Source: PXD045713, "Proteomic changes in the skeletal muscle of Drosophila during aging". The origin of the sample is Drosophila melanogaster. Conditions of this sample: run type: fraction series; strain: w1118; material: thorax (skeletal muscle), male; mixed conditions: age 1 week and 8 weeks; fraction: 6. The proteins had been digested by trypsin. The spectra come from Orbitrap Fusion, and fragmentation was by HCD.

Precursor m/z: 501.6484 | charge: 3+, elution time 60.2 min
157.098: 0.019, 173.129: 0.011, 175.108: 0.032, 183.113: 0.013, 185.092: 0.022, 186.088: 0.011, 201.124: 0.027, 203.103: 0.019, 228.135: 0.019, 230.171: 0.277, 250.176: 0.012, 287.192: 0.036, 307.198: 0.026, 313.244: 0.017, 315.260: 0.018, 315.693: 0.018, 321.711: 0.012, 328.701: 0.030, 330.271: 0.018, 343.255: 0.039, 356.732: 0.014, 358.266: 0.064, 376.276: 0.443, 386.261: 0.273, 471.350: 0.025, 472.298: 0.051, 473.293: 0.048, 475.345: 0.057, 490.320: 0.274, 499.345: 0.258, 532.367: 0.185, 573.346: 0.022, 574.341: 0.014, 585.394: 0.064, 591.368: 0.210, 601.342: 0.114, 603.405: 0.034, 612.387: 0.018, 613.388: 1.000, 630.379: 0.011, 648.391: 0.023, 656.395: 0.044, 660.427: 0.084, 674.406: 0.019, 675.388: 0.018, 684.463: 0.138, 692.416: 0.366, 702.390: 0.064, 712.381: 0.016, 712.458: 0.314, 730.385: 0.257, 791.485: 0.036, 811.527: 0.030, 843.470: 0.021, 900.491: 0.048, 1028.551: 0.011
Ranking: {"[TMT6plex]-GVINVVTTNK[TMT6plex]": "secure"}
PTMs: a TMT 6/10/11-plex tag on the N-terminus and a TMT 6/10/11-plex tag on K10; Calculated monoisotopic mass: 1501.9234 Da; Error: -0.0 ppm; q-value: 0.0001; Protein: Succinate-semialdehyde dehydrogenase (Ssadh, Q9VBP6); Protein positions: 225-234; Protein's organism: Drosophila melanogaster; Measured neutral mass: 1501.923 Da; Order not shown by the fragments: none
Ions assigned: 173.13 -> internal-VT-CO; 175.11 -> internal-TT-CO; 183.11 -> internal-VT-H2O; 185.09 -> internal-TT-H2O; 201.12 -> internal-VT; 203.10 -> internal-TT; 228.14 -> internal-IN; 230.17 -> intact tag; 287.19 -> b1; 358.27 -> a2; 376.28 -> y1; 386.26 -> b2; 471.35 -> a3; 473.29 -> y2-NH3; 490.32 -> y2; 499.35 -> b3; 574.34 -> y3-NH3; 585.39 -> a4; 591.37 -> y3; 613.39 -> b4; 674.41 -> y4-H2O; 675.39 -> y4-NH3; 684.46 -> a5; 692.42 -> y4; 712.46 -> b5; 791.49 -> y5; 811.53 -> b6
Likely co-fragmented peptide: [TMT6plex]-IEEEIGAGVK[TMT6plex], charge 3, m/z 501.63; its peaks: 472.30 -> b2; 475.35 -> y2; 532.37 -> y3; 601.34 -> b3; 603.41 -> y4; 660.43 -> y5; 730.39 -> b4; 843.47 -> b5; 900.49 -> b6; 1028.55 -> b8